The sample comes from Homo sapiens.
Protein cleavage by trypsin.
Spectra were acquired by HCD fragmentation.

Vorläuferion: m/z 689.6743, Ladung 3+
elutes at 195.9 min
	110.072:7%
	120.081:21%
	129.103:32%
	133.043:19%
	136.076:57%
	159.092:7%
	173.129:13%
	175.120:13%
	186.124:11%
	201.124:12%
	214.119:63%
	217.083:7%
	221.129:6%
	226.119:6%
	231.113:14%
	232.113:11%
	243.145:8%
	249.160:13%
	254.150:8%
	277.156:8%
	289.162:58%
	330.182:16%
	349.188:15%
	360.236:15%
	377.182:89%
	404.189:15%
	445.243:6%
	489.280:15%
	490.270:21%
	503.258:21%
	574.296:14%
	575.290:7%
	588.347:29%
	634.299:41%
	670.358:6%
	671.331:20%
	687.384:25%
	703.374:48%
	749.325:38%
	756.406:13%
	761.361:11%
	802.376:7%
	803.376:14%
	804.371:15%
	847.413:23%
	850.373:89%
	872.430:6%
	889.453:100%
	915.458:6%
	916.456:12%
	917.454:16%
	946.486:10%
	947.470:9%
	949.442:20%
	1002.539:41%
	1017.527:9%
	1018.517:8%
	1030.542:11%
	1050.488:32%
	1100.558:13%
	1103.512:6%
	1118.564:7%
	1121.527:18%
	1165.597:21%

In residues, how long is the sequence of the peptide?
18 amino acid residues.

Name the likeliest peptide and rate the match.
{"KNPSFIC[+57.0215]VATVTDMVDNR": "99%"}

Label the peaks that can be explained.
y1: 175.120
y2: 289.162
y3: 404.189
y4: 503.258
y5: 634.299
y6: 749.325
y7: 850.373
y8: 949.442
y9: 1050.488
y10: 1121.527
b2: 243.145
b4²⁺: 214.119
b5: 574.296
b6: 687.384
b7: 847.413
b8: 946.486
b9: 1017.527
b10: 1118.564
y10-H2O: 1103.512
b2-NH3: 226.119
b6-NH3: 670.358
b10-H2O: 1100.558
internal TV-CO: 173.129
internal TV: 201.124
internal TD: 217.083
internal PSFI: 445.243
immonium F: 120.081
immonium C(cam): 133.043